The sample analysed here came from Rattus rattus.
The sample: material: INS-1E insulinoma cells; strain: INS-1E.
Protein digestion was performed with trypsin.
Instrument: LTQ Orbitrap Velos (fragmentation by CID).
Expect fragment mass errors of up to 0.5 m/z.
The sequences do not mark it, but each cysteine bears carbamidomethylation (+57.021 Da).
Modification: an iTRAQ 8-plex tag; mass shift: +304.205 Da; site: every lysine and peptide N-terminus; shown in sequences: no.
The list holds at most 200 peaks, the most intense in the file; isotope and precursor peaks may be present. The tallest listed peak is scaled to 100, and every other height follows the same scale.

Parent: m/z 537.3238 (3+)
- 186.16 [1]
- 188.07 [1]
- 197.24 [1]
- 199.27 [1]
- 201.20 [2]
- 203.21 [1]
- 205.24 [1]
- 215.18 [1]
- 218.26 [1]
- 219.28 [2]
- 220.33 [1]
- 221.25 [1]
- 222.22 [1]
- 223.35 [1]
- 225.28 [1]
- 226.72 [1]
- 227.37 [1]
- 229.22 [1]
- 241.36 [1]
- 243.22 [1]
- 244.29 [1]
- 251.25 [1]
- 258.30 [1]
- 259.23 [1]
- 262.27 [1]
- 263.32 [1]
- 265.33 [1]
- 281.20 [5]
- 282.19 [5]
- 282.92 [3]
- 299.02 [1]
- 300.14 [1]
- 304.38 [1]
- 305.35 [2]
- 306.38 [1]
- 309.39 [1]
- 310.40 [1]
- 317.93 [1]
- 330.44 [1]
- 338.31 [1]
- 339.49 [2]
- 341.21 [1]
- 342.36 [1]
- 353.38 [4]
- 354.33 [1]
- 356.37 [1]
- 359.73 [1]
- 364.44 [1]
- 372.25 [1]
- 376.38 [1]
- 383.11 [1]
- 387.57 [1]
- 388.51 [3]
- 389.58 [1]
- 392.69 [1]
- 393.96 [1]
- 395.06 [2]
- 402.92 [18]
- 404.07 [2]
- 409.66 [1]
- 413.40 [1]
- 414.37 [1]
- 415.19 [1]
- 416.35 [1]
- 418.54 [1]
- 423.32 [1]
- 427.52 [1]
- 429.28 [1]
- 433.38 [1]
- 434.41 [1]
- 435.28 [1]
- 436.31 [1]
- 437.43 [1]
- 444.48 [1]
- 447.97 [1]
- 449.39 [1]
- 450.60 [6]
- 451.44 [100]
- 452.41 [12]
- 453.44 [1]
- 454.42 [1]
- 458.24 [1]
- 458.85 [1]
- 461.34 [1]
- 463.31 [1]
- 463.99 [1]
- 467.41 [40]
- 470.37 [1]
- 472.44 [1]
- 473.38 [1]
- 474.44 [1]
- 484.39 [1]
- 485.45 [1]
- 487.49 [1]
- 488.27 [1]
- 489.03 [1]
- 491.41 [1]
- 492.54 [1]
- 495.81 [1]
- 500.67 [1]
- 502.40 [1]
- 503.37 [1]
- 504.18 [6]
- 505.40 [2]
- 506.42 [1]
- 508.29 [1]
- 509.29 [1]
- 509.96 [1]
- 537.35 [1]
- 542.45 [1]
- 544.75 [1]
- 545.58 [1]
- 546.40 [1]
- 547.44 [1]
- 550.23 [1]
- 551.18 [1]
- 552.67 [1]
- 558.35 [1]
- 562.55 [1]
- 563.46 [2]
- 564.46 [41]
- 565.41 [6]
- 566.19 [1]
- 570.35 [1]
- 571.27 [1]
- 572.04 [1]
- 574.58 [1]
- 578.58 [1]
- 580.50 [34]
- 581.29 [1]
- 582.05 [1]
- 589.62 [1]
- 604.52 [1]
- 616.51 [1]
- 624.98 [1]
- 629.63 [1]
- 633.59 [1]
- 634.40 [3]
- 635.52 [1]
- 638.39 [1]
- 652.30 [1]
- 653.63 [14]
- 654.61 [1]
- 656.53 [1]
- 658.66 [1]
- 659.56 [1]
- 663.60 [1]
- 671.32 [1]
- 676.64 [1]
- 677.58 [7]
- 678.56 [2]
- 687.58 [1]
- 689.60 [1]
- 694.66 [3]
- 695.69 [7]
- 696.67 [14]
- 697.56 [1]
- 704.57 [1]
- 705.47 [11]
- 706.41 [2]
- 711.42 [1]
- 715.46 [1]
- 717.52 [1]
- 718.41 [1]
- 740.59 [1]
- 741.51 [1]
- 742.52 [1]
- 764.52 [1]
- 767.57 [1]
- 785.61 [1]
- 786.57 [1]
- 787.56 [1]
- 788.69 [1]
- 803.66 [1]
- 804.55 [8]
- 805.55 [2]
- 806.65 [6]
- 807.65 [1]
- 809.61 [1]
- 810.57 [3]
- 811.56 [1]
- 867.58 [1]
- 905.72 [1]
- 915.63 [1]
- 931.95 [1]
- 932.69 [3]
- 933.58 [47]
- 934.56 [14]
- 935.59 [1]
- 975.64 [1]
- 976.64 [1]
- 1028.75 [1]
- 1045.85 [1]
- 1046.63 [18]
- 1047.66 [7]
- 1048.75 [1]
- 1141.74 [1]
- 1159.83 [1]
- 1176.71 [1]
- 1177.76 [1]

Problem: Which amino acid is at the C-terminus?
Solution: It is lysine (K).

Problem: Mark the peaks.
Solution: 282.92 y2(2+) | 339.49 y3(2+) | 353.38 b4(2+) | 402.92 b5(2+) | 451.44 y1 | 452.41 y1 M+1 | 467.41 b6(2+) | 564.46 y2 | 565.41 y2 M+1 | 580.50 b8(2+) | 634.40 b3 | 635.52 b3 M+1 | 677.58 y3 | 678.56 y3 M+1 | 705.47 b4 | 706.41 b4 M+1 | 804.55 b5 | 805.55 b5 M+1 | 806.65 y4 | 807.65 y4 M+1 | 933.58 b6 | 934.56 b6 M+1 | 1046.63 b7 | 1047.66 b7 M+1

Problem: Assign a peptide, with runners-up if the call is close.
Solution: AEEAVELLK
Estimated probability: 0.99